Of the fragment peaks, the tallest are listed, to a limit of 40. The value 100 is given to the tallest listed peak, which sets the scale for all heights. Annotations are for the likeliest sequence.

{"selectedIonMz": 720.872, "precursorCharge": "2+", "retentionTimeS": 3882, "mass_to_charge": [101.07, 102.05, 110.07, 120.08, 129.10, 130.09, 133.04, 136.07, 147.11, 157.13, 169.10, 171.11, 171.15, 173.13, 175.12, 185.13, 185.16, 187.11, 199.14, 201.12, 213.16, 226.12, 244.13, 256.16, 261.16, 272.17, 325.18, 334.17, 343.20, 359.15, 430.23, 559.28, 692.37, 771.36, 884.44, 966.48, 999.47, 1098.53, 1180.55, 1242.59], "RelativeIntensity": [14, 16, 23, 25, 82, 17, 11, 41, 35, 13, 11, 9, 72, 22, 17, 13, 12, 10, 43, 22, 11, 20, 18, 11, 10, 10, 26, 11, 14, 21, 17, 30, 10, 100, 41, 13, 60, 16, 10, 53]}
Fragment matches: 175.12 is y1, 272.17 is y2, 430.23 is y4, 559.28 is y5, 771.36 is y7, 884.44 is y8, 999.47 is y9, 1098.53 is y10, 1242.59 is y12, 199.14 is b2, 256.16 is b3, 343.20 is b4, 325.18 is b4-H2O, 171.15 is a2, 169.10 is internal-SV-H2O, 187.11 is internal-SV, 226.12 is internal-VGS-H2O, 244.13 is internal-VGS, 359.15 is internal-GSVD, 102.05 is imm(E)
Match: VVGSVDLPDEGTPR
Confidence: very strong
Molecular formula: C61H101N17O23
Calculated monoisotopic mass: 1439.7256 Da
Explained intensity: 60%
Backbone bonds with an ion: 10 of 13

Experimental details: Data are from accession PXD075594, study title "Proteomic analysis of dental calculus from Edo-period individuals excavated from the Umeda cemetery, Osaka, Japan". The sample: organism: Homo sapiens; material: dental calculus (archaeological). The peptides result from digestion with trypsin. Acquisition: HCD on Q Exactive Plus.